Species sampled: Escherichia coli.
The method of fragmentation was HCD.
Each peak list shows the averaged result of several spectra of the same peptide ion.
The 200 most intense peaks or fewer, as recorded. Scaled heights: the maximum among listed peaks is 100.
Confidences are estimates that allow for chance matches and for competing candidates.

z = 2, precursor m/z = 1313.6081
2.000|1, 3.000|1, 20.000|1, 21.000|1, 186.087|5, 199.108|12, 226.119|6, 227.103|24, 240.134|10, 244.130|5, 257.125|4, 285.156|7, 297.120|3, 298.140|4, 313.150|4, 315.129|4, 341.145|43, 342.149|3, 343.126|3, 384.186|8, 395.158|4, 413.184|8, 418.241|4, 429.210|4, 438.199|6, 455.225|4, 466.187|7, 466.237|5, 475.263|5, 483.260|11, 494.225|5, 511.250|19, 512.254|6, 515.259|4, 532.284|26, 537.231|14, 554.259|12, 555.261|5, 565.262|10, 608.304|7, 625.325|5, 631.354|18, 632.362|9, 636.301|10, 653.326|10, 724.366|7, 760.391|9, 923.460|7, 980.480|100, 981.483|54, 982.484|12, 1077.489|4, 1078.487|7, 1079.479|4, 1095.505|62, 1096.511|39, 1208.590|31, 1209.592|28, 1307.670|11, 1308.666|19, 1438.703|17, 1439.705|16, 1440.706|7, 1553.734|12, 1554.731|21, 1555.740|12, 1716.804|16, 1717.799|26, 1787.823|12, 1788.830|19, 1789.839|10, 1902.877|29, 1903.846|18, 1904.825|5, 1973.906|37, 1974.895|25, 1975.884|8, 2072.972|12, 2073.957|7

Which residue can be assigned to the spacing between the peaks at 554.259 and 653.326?
The difference is 99.067, which corresponds to valine (V), residue mass 99.068.

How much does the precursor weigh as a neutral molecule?
The m/z less the proton mass (1.00728), all multiplied by 2, is 2625.202 Da.

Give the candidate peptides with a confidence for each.
AAPENAVAN(+0.98)AYDMVIN(+0.98)GYEVGGGSVR
Match confidence: 99%

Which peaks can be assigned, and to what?
- 186.087: internal NA
- 199.108: internal PE-CO
- 226.119: internal GSV-H2O
- 227.103: internal PE
- 240.134: b3
- 244.130: internal GSV
- 285.156: internal NAV
- 297.120: internal ENA-H2O
- 298.140: internal APE
- 315.129: internal ENA
- 341.145: internal PEN
- 342.149: internal PEN 13C
- 418.241: y4
- 466.187: b5-NH3
- 475.263: y5
- 511.250: internal PENAV
- 512.254: internal PENAV 13C
- 515.259: y6-NH3
- 532.284: y6
- 537.231: b6-NH3
- 554.259: b6
- 555.261: b6 13C
- 625.325: a7
- 631.354: y7
- 632.362: y7 13C
- 636.301: b7-NH3
- 653.326: b7
- 724.366: b8
- 760.391: y8
- 923.460: y9
- 980.480: y10
- 981.483: y10 13C
- 982.484: y10 13C2
- 1077.489: y11-H2O
- 1078.487: y11-NH3
- 1079.479: y11-NH3 13C
- 1095.505: y11
- 1096.511: y11 13C
- 1208.590: y12
- 1209.592: y12 13C
- 1307.670: y13
- 1438.703: y14
- 1439.705: y14 13C
- 1440.706: y14 13C2
- 1553.734: y15
- 1554.731: y15 13C
- 1555.740: y15 13C2
- 1716.804: y16
- 1717.799: y16 13C
- 1787.823: y17
- 1788.830: y17 13C
- 1789.839: y17 13C2
- 1902.877: y18
- 1973.906: y19
- 1974.895: y19 13C
- 1975.884: y19 13C2
- 2072.972: y20
- 2073.957: y20 13C

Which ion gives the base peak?
That's y10 at m/z 980.480, in other words the last 10 residues (GYEVGGGSVR), charge 1+.

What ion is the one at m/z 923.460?
m/z 923.460: y9, the last 9 residues (YEVGGGSVR), charge 1+.

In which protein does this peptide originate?
Aspartate--tRNA ligase (aspS, P21889), residues 464 to 489.